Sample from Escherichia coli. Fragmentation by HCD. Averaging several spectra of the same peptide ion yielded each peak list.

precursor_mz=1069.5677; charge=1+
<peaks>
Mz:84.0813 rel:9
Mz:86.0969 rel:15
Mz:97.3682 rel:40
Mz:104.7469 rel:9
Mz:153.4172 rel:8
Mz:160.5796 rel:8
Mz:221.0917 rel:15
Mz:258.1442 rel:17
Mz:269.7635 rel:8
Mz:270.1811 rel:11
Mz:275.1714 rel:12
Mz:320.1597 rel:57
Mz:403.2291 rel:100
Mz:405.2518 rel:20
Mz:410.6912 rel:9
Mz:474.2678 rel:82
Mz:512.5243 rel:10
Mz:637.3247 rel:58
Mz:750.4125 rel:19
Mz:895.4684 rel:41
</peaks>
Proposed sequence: YGVIYAGAQK
Estimated confidence: 99%
Modified residues: none
Chemical formula: C50H76N12O14
Theoretical neutral mass: 1068.5604 Da
Explained intensity: 69%
Backbone bonds with an ion: 6 of 9
Protein: Phosphoserine aminotransferase (serC, P23721)
Position in protein: 189-198
Residues whose order the peaks leave open: Y1-G2, G7-A8, Q9-K10
Peak assignments:
- imm(K-17), 84.0813
- imm(L/I), 86.0969
- b2, 221.0917
- internal GVI, 270.1811
- y2, 275.1714
- b3, 320.1597
- y4, 403.2291
- y5, 474.2678
- y6, 637.3247
- y7, 750.4125